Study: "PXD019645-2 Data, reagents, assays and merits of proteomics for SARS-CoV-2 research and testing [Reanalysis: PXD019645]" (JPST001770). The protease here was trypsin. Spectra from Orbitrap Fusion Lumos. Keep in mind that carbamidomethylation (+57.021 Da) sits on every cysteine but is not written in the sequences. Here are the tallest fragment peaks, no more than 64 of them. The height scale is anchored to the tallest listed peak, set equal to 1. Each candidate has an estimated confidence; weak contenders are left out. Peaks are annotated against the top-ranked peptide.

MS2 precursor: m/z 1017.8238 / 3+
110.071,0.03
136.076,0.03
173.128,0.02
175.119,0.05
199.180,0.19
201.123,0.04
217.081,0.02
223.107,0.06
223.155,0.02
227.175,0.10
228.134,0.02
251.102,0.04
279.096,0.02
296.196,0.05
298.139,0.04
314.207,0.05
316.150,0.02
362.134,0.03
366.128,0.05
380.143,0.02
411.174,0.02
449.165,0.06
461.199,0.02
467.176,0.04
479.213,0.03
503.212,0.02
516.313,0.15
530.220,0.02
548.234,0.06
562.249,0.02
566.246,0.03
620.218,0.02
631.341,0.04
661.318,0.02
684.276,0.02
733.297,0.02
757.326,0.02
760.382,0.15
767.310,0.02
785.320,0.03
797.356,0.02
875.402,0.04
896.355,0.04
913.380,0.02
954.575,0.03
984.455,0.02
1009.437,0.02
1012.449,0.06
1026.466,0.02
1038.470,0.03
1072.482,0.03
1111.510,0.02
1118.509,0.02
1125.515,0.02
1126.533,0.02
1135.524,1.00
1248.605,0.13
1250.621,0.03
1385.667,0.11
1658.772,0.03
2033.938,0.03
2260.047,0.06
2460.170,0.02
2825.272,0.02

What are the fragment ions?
[(175.119, "y1 +R"), (516.313, "y4 +LVE"), (631.341, "y5 +D"), (760.382, "y6 +E"), (875.402, "y7 +D"), (1038.470, "y8 +Y"), (1135.524, "y9 +P"), (1248.605, "y10 +I"), (1385.667, "y11 +H"), (1658.772, "y13 +SW"), (2260.047, "y19"), (2460.170, "y21 +TV"), (2825.272, "y24 +SYD"), (227.175, "b2 +IL"), (314.207, "b3 +S"), (1072.482, "y18-NH3^2"), (296.196, "b3-H2O"), (199.180, "a2"), (173.128, "internal-LS-CO"), (201.123, "internal-LS"), (217.081, "internal-DT"), (223.107, "internal-SY-CO"), (228.134, "internal-VQ"), (251.102, "internal-SY"), (279.096, "internal-YD"), (298.139, "internal-DTV-H2O"), (316.150, "internal-DTV"), (362.134, "internal-YDT-H2O"), (366.128, "internal-SYD"), (380.143, "internal-YDT"), (411.174, "internal-SWH"), (467.176, "internal-SYDT"), (479.213, "internal-LSYD"), (620.218, "internal-PYDED"), (733.297, "internal-PYDEDL"), (110.071, "immonium H"), (136.076, "immonium Y")]

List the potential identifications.
ILSYDTVVQTTGDSWHIPYDEDLVER
Estimated confidence: 99%
Other candidates: n/a

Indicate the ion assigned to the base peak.
What appears at m/z 1135.524 is y9, namely the last 9 residues (PYDEDLVER), charge 1+.

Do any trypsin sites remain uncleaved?
None were missed.